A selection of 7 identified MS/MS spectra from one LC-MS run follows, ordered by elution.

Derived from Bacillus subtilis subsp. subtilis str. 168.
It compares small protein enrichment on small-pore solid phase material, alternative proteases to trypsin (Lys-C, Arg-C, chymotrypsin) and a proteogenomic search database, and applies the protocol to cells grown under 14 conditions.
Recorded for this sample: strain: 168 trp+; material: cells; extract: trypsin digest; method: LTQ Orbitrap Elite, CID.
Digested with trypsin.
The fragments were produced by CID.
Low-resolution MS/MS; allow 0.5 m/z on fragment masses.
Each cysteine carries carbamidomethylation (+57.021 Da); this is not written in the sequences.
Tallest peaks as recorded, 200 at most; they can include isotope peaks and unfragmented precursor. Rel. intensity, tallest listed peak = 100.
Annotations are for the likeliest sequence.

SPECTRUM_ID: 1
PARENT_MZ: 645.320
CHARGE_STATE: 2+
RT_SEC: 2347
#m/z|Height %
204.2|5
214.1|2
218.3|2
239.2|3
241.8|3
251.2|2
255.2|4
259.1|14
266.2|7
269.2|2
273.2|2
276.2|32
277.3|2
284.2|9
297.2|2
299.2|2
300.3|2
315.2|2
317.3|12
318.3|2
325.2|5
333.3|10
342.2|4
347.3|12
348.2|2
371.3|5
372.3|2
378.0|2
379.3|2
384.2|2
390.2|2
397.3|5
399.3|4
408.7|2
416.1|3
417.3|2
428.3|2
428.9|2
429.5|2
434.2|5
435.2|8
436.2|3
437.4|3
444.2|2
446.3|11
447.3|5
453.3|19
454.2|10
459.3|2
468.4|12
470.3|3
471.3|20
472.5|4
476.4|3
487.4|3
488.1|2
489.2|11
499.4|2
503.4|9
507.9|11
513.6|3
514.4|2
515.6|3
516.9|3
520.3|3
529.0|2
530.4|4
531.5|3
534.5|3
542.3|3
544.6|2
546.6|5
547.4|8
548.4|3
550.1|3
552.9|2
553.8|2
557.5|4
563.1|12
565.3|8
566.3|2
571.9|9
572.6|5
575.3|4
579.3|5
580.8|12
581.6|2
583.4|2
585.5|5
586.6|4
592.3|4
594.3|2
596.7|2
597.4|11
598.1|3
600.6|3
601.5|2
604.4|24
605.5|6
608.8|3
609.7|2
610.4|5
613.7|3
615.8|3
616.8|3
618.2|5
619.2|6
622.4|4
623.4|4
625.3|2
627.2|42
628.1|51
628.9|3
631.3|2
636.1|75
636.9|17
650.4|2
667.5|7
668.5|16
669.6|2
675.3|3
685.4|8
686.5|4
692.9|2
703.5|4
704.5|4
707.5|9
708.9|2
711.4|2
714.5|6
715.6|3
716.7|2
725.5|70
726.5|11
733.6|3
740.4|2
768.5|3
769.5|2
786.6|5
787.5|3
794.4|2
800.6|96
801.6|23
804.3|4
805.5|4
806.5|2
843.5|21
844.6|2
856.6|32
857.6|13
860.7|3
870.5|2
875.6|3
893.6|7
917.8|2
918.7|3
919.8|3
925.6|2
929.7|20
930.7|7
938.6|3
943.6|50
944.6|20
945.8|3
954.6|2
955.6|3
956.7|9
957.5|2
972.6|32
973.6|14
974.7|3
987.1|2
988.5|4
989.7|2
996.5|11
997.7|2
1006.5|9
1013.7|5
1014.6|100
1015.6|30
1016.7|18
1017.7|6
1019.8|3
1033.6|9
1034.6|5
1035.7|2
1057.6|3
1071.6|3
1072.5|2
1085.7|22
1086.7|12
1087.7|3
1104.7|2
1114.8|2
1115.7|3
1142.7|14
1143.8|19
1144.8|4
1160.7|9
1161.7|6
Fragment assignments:
* 1014.6 = y10
* 636.1 = prec-H2O(2+)
* 725.5 = y7
* 943.6 = y9
* 856.6 = y8
* 276.2 = b2
* 1015.6 = y10 13C
* 604.4 = b6-H2O
* 944.6 = y9 13C
* 1143.8 = b11
* 668.5 = y6
* 1142.7 = y11
* 259.1 = b2-NH3
* 857.6 = y8 13C
* 468.4 = y4
* 347.3 = b3
* 726.5 = y7 13C
* 597.4 = y5
* 507.9 = y10(2+)
* 284.2 = y2
* 1006.5 = b10
* 707.5 = y7-H2O
* 571.9 = y11(2+)
* 547.4 = b5-H2O
* 565.3 = b5
* 605.5 = b6-H2O 13C
* 397.3 = y3
* 622.4 = b6
* 1144.8 = b11 13C
* 669.6 = y6 13C
* 566.3 = b5 13C
Best hit: FQASMGAEAIHK (near certain, 99%)
Modified residues: none | Calculated mass: 1288.6234 Da | Share of listed intensity explained: 40% | Protein match: DNA-directed RNA polymerase subunit beta' (rpoC, P37871) | Observed mass: 1288.625 Da

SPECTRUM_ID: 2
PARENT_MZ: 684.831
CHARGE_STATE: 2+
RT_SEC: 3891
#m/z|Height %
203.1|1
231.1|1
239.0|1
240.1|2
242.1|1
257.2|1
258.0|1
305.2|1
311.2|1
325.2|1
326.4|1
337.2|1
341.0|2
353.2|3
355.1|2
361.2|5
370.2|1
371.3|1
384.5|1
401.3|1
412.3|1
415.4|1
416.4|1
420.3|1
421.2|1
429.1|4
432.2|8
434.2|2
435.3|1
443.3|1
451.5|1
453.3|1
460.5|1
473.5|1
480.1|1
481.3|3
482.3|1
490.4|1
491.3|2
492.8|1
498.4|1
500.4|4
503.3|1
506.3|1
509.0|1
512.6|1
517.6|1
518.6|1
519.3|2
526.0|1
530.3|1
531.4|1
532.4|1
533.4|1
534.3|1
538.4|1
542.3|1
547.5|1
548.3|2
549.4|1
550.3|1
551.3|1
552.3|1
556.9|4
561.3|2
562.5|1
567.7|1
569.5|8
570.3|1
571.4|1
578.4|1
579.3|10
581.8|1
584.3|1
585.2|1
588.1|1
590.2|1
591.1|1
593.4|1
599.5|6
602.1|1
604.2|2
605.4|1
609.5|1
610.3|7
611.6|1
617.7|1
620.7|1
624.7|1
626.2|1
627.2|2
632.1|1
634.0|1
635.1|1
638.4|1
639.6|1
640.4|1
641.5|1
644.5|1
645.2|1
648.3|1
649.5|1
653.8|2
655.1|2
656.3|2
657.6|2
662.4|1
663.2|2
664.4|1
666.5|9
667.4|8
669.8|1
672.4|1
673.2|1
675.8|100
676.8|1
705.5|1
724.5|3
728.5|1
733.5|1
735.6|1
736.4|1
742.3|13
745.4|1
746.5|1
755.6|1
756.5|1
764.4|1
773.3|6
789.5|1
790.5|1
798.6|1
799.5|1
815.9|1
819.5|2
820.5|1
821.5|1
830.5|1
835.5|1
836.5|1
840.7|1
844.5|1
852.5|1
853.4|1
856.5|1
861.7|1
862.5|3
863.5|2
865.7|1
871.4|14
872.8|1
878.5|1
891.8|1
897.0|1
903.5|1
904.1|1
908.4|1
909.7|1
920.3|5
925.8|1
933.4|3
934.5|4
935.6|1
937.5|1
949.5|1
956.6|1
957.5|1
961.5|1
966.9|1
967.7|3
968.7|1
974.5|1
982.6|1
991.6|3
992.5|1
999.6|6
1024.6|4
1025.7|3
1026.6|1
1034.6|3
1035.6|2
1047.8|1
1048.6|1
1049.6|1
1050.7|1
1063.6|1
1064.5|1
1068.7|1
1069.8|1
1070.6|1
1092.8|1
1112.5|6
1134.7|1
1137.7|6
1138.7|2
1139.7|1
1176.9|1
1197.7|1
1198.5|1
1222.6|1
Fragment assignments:
* 675.8 = prec-H2O(2+)
* 871.4 = y7
* 742.3 = y6
* 579.3 = y5
* 432.2 = y4
* 610.3 = b5-NH3
* 999.6 = y8
* 773.3 = b6-NH3
* 1112.5 = y9
* 361.2 = y3
* 500.4 = y8(2+)
* 556.9 = y9(2+)
* 991.6 = b8-NH3
* 353.2 = b3-NH3
* 481.3 = b4-NH3
* 724.5 = y6-H2O
* 627.2 = b5
* 482.3 = b4-NH3 13C
* 992.5 = b8-NH3 13C
Best hit: QQLQEYFAGER (near certain, 99%)
Modified residues: none | Calculated mass: 1367.6470 Da | Share of listed intensity explained: 48% | Protein match: Methylated-DNA--protein-cysteine methyltransferase, constitutive (ogt, P11742) | Observed mass: 1367.647 Da

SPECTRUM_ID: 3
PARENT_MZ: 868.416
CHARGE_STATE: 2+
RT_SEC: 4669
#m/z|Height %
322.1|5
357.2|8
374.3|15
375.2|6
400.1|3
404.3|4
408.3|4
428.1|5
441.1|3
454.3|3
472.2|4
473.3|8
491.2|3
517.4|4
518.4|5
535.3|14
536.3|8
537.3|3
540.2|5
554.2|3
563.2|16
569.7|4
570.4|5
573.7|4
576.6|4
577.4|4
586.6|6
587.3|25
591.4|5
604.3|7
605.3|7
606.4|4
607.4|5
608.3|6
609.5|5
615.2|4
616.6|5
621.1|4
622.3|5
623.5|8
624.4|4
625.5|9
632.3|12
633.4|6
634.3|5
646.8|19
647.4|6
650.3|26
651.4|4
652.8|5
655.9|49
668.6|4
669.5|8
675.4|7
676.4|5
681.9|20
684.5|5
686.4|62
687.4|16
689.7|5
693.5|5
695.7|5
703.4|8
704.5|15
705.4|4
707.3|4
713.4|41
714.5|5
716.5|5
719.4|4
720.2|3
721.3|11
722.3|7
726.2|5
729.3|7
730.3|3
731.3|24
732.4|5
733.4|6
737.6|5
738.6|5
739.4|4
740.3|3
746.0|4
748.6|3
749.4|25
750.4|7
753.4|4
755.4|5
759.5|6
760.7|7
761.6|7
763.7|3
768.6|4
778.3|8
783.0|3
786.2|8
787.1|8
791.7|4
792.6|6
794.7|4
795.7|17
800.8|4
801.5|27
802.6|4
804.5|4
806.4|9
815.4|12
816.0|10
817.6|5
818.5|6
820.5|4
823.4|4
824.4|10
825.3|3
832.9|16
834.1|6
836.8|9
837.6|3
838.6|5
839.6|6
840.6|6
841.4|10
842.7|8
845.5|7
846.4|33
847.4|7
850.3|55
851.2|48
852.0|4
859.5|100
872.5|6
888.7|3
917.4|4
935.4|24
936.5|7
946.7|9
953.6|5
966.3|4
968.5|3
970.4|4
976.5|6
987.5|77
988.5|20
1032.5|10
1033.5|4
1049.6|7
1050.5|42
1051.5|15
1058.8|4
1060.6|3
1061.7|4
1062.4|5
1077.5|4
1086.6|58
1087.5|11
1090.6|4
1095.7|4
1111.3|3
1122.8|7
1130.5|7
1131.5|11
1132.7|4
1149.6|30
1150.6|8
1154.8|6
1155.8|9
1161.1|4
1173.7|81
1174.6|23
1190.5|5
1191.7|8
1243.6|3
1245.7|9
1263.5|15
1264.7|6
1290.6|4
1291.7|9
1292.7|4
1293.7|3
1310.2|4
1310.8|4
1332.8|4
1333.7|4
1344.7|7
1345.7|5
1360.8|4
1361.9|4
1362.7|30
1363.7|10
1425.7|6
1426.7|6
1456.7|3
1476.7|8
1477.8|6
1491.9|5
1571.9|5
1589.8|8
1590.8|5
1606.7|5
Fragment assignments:
* 859.5 = prec-H2O(2+)
* 1173.7 = y11
* 987.5 = y9
* 686.4 = y6
* 1086.6 = y10
* 655.9 = y12(2+)
* 1050.5 = b9
* 713.4 = y13(2+)
* 846.4 = b7-H2O
* 1362.7 = b12
* 1149.6 = b10
* 801.5 = y7
* 650.3 = b5
* 749.4 = b6
* 587.3 = y5
* 935.4 = b8
* 731.3 = b6-H2O
* 1174.6 = y11 13C
* 988.5 = y9 13C
* 681.9 = b12(2+)
* 563.2 = b4
* 687.4 = y6 13C
* 704.5 = y13-H2O(2+)
* 1263.5 = b11
* 374.3 = y3
* 1051.5 = b9 13C
* 535.3 = a4
* 632.3 = b5-H2O
* 1087.5 = y10 13C
* 721.3 = a6
* 1131.5 = b10-H2O
* 1363.7 = b12 13C
* 473.3 = y4
* 357.2 = y3-NH3
* 787.1 = y14(2+)
* 1150.6 = b10 13C
* 1476.7 = b13
* 1589.8 = b14
* 936.5 = b8 13C
* 847.4 = b7-H2O 13C
* 750.4 = b6 13C
* 1425.7 = y13
* 1426.7 = y13 13C
* 633.4 = b5-H2O 13C
* 1477.8 = b13 13C
* 872.5 = y8
* 1590.8 = b14 13C
* 622.3 = a5
* 732.4 = b6-H2O 13C
* 802.6 = y7 13C
* 651.4 = b5 13C
* 1132.7 = b10-H2O 13C
* 917.4 = b8-H2O
Best hit: YFDHSVDADVNVNLK (near certain, 99%)
Modified residues: none | Calculated mass: 1734.8213 Da | Share of listed intensity explained: 55% | Protein match: Ribosome hibernation promotion factor (yvyD, P28368) | Observed mass: 1734.817 Da

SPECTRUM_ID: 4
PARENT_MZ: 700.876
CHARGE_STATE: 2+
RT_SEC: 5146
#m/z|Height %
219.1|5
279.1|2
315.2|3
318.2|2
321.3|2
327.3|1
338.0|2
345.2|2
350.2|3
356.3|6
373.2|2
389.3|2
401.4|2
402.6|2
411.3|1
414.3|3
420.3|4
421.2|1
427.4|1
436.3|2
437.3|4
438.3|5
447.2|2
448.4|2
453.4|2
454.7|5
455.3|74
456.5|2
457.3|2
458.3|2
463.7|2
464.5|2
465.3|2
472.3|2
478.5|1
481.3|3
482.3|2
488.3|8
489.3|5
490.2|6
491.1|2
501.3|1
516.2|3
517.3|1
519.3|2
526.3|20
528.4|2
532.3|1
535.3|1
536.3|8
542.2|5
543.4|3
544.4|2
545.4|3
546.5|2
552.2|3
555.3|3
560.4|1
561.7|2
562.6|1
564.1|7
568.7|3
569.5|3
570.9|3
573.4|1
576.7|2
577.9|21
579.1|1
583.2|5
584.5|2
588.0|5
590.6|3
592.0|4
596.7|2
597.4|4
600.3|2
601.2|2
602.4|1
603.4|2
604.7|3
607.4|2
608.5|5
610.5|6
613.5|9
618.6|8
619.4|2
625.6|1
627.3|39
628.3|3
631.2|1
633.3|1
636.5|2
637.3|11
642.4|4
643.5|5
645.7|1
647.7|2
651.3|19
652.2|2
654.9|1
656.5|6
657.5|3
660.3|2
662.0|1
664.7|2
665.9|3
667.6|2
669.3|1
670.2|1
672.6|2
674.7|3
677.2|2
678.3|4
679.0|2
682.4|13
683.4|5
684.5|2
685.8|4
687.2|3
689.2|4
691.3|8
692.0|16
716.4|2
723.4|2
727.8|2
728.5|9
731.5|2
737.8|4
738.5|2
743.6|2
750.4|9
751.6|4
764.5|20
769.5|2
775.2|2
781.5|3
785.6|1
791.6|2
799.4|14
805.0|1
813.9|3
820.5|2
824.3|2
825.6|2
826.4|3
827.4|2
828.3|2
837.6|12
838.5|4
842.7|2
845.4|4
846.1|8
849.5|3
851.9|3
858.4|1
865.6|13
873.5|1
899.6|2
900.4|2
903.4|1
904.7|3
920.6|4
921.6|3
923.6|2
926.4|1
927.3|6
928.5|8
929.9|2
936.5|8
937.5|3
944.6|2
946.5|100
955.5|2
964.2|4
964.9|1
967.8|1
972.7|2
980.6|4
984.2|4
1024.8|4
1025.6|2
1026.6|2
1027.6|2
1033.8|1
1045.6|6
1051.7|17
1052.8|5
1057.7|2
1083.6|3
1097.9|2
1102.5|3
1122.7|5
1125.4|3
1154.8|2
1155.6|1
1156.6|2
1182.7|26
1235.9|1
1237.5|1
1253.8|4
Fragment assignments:
* 946.5 = y9
* 455.3 = b4
* 627.3 = b12(2+)
* 1182.7 = b11
* 526.3 = b10(2+)
* 764.5 = b7
* 651.3 = b6
* 1051.7 = b10
* 692.0 = prec-H2O(2+)
* 865.6 = b8
* 837.6 = a8
* 637.3 = y6
* 750.4 = y7
* 928.5 = y9-H2O
* 536.3 = y5
* 1045.6 = y10
* 356.3 = b3
* 438.3 = b4-NH3
* 219.1 = y2
* 1052.8 = b10 13C
* 751.6 = y7 13C
* 437.3 = b4-H2O
* 1253.8 = b12
* 980.6 = b9
* 350.2 = y3
* 456.5 = b4 13C
* 652.2 = b6 13C
Best hit: KQVVPVLTDAMAE (near certain, 99%)
Modified residues: none | Calculated mass: 1399.7381 Da | Share of listed intensity explained: 47% | Protein match: Manganese-dependent inorganic pyrophosphatase (ppaC, P37487) | Observed mass: 1399.737 Da

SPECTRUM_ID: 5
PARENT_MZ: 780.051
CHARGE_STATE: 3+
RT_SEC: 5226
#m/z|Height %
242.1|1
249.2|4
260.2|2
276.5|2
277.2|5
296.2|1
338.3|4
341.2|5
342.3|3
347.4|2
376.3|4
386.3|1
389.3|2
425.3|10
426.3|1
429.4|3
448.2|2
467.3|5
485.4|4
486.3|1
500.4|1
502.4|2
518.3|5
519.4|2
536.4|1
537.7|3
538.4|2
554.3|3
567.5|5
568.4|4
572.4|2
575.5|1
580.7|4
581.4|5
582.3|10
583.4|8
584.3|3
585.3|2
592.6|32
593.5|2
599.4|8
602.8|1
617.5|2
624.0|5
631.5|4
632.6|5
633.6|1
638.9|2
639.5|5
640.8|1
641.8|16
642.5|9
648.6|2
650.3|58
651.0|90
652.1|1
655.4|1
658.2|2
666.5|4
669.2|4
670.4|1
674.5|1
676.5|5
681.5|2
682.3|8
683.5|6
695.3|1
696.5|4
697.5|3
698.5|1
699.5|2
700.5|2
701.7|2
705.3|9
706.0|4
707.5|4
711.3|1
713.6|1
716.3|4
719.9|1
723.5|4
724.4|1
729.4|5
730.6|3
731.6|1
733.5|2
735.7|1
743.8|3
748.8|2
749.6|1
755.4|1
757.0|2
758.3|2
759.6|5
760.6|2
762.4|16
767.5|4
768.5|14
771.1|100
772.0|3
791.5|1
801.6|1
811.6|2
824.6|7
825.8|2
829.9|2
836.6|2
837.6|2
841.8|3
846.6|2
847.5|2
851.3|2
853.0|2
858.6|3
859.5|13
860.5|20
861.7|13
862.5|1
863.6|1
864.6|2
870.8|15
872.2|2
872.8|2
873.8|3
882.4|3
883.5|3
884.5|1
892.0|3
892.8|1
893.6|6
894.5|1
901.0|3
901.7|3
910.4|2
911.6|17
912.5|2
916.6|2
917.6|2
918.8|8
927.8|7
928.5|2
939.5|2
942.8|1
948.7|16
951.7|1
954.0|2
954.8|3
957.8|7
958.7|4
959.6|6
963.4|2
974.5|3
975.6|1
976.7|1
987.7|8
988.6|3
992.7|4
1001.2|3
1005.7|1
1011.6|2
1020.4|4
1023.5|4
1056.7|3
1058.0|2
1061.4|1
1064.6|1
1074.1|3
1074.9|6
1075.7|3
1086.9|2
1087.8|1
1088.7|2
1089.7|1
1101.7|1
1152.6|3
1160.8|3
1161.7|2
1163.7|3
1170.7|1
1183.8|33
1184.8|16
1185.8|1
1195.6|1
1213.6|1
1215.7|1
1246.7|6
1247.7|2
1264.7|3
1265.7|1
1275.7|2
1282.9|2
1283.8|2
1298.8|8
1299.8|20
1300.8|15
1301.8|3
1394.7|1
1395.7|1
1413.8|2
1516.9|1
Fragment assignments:
* 911.6 = y8
* 948.7 = b19-H2O(2+)
* 870.8 = y16(2+)
* 582.3 = b12(2+) or b6-NH3
* 425.3 = y3
* 599.4 = b6
* 824.6 = y7
* 893.6 = y8-H2O
* 639.5 = y5
* 581.4 = b6-H2O
* 696.5 = b7
* 338.3 = y2
* 767.5 = y6
* 485.4 = b5
* 882.4 = b9
* 1163.7 = b12
* 1264.7 = b13
* 538.4 = y4
* 912.5 = y8 13C
* 825.8 = y7 13C
* 894.5 = y8-H2O 13C
* 1265.7 = b13 13C
* 426.3 = y3 13C
* 486.3 = b5 13C
Best hit: EAVNANPDAPALTYSGQTLSYR (very likely, 90%)
Modified residues: none | Calculated mass: 2337.1237 Da | Share of listed intensity explained: 13% | Protein match: Surfactin synthase subunit 3 (srfAC, Q08787) | Observed mass: 2337.131 Da

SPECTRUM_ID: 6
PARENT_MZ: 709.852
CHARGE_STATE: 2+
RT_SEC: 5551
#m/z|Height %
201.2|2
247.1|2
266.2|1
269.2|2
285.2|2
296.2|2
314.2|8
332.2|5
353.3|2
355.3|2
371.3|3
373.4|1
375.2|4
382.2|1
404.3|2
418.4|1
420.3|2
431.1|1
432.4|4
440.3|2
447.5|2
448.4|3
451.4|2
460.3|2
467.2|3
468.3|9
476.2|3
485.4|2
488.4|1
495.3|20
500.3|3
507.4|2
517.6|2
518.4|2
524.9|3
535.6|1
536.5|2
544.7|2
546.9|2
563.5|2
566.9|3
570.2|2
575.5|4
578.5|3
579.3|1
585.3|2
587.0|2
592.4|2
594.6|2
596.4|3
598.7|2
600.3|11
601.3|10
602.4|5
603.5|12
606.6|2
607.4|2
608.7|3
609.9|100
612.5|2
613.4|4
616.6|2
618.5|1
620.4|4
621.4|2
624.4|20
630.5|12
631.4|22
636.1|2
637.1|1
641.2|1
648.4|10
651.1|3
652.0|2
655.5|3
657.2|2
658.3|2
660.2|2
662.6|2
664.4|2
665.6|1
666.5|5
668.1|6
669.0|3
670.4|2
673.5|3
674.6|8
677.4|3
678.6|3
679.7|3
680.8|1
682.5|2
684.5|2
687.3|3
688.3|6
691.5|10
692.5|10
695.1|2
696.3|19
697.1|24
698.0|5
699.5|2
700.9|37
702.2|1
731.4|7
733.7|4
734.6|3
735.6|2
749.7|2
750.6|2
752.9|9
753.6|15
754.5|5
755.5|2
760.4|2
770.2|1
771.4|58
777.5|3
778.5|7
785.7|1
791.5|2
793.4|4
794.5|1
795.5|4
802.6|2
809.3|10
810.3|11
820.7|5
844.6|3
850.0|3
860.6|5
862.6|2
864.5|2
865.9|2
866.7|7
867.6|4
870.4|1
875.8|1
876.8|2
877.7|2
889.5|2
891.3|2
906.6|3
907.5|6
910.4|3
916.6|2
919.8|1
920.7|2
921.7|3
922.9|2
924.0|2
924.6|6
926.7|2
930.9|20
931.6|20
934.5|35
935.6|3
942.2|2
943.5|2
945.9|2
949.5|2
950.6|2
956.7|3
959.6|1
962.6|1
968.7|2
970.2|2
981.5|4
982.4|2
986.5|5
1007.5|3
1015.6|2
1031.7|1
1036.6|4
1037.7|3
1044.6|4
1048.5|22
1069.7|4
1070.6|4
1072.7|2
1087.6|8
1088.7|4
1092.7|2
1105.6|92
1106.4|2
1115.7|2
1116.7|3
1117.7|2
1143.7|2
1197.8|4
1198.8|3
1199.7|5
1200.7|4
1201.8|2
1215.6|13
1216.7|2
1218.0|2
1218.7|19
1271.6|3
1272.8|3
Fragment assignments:
* 609.9 = y10(2+)
* 1105.6 = y9
* 771.4 = y6
* 700.9 = prec-H2O(2+)
* 934.5 = y7
* 1048.5 = y8
* 631.4 = b6-NH3
* 495.3 = y4
* 624.4 = y5
* 1218.7 = y10
* 1215.6 = b10
* 630.5 = b6-H2O
* 648.4 = b6
* 468.3 = b5-NH3
* 314.2 = b3
* 1087.6 = b9
* 778.5 = b7-NH3
* 907.5 = b8-NH3
* 332.2 = y3
* 1088.7 = b9 13C
* 1070.6 = b9-NH3
* 795.5 = b7
* 777.5 = b7-H2O
* 371.3 = b4
* 935.6 = y7 13C
* 1106.4 = y9 13C
* 1216.7 = b10 13C
Best hit: SLIGNYFEYQGK (near certain, 99%)
Modified residues: none | Calculated mass: 1417.6878 Da | Share of listed intensity explained: 47% | Protein match: tRNA hydroxylation protein P2 (trhP2, O32035) | Observed mass: 1417.689 Da

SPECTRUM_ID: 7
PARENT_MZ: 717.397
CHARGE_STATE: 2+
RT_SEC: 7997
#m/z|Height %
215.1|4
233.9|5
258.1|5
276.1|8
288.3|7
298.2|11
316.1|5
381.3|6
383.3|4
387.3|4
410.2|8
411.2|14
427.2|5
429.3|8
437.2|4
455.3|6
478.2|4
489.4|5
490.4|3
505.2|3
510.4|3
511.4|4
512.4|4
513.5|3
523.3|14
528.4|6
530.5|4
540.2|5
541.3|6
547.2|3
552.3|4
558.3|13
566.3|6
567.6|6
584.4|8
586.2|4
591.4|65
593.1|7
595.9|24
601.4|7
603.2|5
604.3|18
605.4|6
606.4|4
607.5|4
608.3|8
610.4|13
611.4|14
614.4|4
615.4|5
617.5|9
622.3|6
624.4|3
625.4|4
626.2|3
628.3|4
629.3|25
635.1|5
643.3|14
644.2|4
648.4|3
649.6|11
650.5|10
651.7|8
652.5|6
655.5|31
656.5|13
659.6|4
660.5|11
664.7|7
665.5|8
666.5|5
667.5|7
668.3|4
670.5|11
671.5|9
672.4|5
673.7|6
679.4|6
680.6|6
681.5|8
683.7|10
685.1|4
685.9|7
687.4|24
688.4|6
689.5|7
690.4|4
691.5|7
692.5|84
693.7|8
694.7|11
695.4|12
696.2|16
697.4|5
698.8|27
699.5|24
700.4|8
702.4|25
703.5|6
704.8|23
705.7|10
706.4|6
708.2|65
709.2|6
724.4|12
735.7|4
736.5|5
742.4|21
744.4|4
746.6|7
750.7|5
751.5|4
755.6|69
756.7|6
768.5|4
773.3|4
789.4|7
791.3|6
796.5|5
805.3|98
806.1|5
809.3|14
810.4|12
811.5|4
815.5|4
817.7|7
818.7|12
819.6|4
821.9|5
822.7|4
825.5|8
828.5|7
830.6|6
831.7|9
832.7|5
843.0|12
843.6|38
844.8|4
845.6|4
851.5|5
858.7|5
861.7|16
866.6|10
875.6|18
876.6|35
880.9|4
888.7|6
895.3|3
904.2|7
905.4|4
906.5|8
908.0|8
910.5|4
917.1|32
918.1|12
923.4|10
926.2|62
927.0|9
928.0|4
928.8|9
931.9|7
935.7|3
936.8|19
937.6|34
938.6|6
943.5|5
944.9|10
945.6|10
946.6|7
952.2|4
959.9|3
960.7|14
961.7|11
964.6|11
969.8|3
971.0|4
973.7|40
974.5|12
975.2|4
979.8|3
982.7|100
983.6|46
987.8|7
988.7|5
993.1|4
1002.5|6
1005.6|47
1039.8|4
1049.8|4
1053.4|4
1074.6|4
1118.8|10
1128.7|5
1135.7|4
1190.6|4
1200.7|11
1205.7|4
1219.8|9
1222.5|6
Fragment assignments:
* 692.5 = y6
* 591.4 = y5
* 708.2 = prec-H2O(2+)
* 1005.6 = y9
* 843.6 = b8
* 876.6 = y8
* 629.3 = b6
* 742.4 = b7
* 411.2 = b4-H2O
* 558.3 = b5
* 610.4 = y11(2+)
* 724.4 = b7-H2O
* 298.2 = b3-H2O
* 1200.7 = b11
* 1118.8 = y10
* 1219.8 = y11
* 825.5 = b8-H2O
* 429.3 = b4
* 693.7 = y6 13C
* 381.3 = y3
* 540.2 = b5-H2O
* 316.1 = b3
* 844.8 = b8 13C
* 215.1 = b2
Best hit: DVTIEAITPLFSK (near certain, 99%)
Modified residues: none | Calculated mass: 1432.7813 Da | Share of listed intensity explained: 23% | Protein match: Molybdenum cofactor biosynthesis protein B (moaB, O34457) | Observed mass: 1432.779 Da